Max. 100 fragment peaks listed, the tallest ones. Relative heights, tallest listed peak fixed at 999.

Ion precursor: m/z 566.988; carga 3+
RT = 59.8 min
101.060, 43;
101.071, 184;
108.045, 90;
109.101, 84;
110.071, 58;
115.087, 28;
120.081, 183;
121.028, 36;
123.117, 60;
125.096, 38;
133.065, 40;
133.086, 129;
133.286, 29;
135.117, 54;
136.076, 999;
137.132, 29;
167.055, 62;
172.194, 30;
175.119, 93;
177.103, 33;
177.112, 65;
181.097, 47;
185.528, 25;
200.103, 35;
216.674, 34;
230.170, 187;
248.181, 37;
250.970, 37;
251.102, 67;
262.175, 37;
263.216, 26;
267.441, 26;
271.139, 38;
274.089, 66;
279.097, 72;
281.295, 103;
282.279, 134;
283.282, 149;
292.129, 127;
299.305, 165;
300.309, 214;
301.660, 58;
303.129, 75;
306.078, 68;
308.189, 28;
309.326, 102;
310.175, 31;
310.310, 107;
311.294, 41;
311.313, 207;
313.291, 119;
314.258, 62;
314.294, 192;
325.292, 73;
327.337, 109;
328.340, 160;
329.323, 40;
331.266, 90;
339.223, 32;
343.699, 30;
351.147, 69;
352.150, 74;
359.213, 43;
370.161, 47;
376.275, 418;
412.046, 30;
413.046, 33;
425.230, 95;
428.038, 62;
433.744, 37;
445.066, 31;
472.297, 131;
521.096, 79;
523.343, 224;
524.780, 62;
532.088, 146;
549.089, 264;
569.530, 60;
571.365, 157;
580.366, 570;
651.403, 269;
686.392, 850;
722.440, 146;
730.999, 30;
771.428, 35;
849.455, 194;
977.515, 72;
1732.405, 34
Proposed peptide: [TMT6plex]-EIVDYQAAGFK[TMT6plex]
ID confidence: 99%
Modifications: a TMT 6/10/11-plex tag on the N-terminus and a TMT 6/10/11-plex tag on K11
Monoisotopic mass: 1697.9394 Da
Cleavages seen: 10 of 10
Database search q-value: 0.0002
Protein: Tripartite tricarboxylate transporter substrate binding protein (DQK91_02585, A0A6P1ZQS4)
Location: 259-269
Organism: Oceanidesulfovibrio marinus
Neutral mass: 1697.942 Da
Order not shown by the fragments: none
Annotation: immonium Y 136.076 | b4 686.392 | y3 580.366 | y1 376.275 | y4 651.403 | y2 523.343 | b5 849.455 | tag ion 230.170 | immonium Q 101.071 | immonium F 120.081 | b3 571.365 | y5 722.440 | b2 472.297 | YQ internal 292.129 | b6 977.515 | DY internal 279.097 | DY-CO internal 251.102 | b1 359.213 | QAA internal 271.139 | y2++ 262.175 | QA internal 200.103

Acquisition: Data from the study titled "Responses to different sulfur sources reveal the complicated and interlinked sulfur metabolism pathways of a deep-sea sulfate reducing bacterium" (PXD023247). This sample is of Oceanidesulfovibrio marinus origin. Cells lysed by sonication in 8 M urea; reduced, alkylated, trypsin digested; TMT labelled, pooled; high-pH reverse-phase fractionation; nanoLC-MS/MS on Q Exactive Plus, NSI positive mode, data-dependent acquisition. Sample details: run type: fraction series; strain: CS1; material: cells. Digestion protease: trypsin. Acquired on Q Exactive Plus with HCD.